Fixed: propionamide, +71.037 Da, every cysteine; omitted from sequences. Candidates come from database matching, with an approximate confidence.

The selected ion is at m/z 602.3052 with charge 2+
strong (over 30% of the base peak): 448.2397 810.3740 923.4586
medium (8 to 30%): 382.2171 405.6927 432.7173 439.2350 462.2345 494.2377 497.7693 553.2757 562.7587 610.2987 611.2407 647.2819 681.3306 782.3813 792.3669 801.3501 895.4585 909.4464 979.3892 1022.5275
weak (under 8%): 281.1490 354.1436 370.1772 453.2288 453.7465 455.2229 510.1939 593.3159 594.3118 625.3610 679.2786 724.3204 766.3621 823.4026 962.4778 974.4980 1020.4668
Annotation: 281.1490 [y2], 354.1436 [internal TDH], 405.6927 [b8^2], 453.2288 [b9-H2O^2], 462.2345 [b9^2], 553.2757 [b5], 594.3118 [y5], 610.2987 [b6], 681.3306 [b7], 782.3813 [a8], 792.3669 [b8-H2O], 810.3740 [b8], 895.4585 [a9], 923.4586 [b9], 1022.5275 [b10]
Peptide: AKTDHGAEIVY (0.99)
Mods: none
Calculated mass: 1202.5932 Da
Mass error: +2.2 ppm
Cleavages seen: 6 of 10
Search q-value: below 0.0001
Protein: Microtubule-associated protein tau (MAPT, P10636)
Residues: 701-711
Observed mass: 1202.596 Da

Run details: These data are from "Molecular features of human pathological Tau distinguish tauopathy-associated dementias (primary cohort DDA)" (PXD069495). The sample was obtained from Homo sapiens. Conditions of this sample: material: cerebral cortex; clinical group: chronic traumatic encephalopathy; extract: sarkosyl-insoluble fraction. Digestion: trypsin. The instrument was timsTOF Pro.